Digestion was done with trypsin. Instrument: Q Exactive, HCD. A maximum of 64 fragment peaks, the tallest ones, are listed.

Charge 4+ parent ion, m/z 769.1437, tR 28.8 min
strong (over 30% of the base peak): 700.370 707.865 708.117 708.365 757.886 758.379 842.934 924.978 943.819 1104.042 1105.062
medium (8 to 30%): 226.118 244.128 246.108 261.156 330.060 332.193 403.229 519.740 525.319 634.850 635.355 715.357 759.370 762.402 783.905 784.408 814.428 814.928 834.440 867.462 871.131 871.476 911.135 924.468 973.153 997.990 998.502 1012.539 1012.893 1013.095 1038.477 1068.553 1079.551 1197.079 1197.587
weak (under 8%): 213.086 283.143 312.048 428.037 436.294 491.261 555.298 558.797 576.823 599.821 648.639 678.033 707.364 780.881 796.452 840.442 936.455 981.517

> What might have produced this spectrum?
SASPPIKWPDFYGIDMPEREQLLAANK - 0.99

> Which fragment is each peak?
  842.934 y15^2
  757.886 y13^2
  700.370 y12^2
  1104.042 y19^2
  708.117 y24^4+i
  924.978 y16^2+i
  708.365 y24^4+2i
  707.865 y24^4
  924.468 y16^2
  332.193 y3
  261.156 y2
  635.355 y11^2+i
  911.135 y23^3
  634.850 y11^2
  403.229 y4
  1079.551 b10
  1197.587 y20^2+i
  525.319 internal-PIKW
  246.108 b3
  814.928 y14^2+i
  814.428 y14^2
  1197.079 y20^2
  867.462 b8
  244.128 y2-NH3
  436.294 internal-PPIK
  213.086 internal-PD